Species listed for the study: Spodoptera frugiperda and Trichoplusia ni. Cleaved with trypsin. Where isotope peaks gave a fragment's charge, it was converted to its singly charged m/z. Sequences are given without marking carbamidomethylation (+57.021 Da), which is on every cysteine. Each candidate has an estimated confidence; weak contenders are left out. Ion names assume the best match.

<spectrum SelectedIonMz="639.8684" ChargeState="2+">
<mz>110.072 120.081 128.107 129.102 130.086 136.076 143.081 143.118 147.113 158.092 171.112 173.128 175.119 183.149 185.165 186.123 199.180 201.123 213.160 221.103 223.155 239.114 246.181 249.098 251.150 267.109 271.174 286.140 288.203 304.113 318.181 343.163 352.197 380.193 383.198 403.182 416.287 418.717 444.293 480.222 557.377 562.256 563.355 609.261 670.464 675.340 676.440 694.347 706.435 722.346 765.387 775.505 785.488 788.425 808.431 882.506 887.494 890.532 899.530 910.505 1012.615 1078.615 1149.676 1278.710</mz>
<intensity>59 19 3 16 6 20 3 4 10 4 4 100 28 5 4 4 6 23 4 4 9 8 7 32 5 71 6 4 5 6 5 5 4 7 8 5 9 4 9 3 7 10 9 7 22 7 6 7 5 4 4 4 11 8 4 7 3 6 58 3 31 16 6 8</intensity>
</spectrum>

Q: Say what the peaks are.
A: 120.081 imm(F); 129.102 y1-H2O; 130.086 y1-NH3; 147.113 y1; 173.128 a2; 201.123 b2; 246.181 y2; 304.113 internal STD; 318.181 internal LFG; 403.182 internal VSTD; 416.287 y4; 563.355 y5; 676.440 y6; 775.505 y7; 890.532 y8; 1078.615 y10

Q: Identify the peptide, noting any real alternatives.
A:
1. TVSTDVLFGIVK (0.99)

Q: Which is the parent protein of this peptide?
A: RNA helicase (SFRICE_018321, A0A2H1X0X4, Spodoptera frugiperda), residues 226 to 237 (not unique: other genes encoding it, 1).

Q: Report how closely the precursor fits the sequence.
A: By calculation the m/z is 639.8688, which means an error of -0.7 ppm.

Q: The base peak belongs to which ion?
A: What appears at m/z 173.128 is a2, namely the first 2 residues (TV), charge 1+, minus CO.